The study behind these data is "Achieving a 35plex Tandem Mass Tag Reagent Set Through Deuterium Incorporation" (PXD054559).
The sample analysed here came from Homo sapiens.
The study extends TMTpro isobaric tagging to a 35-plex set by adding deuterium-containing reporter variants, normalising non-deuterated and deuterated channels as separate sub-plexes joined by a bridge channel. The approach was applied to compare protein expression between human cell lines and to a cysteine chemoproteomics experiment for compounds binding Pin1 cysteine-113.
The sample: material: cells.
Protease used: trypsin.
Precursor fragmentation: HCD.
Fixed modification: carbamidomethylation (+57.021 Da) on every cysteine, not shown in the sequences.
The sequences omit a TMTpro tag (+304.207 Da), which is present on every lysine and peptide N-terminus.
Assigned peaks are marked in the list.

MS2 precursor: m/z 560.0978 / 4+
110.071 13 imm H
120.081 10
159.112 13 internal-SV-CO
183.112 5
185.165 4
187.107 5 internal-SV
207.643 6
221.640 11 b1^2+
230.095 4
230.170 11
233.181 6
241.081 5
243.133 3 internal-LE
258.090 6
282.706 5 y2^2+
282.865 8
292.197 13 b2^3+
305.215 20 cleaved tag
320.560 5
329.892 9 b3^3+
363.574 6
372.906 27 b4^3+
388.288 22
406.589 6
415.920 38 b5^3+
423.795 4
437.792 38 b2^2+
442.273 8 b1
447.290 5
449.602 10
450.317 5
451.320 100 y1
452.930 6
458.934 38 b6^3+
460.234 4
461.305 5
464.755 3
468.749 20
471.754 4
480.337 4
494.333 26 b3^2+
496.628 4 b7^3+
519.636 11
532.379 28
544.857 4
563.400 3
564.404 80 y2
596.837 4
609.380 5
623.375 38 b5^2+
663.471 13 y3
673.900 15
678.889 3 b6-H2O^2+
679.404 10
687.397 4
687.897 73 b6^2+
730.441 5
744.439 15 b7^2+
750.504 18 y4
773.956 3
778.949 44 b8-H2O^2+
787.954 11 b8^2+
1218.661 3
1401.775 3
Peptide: HKLEEELSVLK
Match confidence: secure
Elemental formula: C83[13C]21H176N18[15N]6O28 | Monoisotopic mass: 2236.3613 Da | Cleavages seen: 10 of 10 | Protein: Golgin subfamily A member 4 (GOLGA4, Q13439) | Organism: Homo sapiens | Observed mass: 2236.362 Da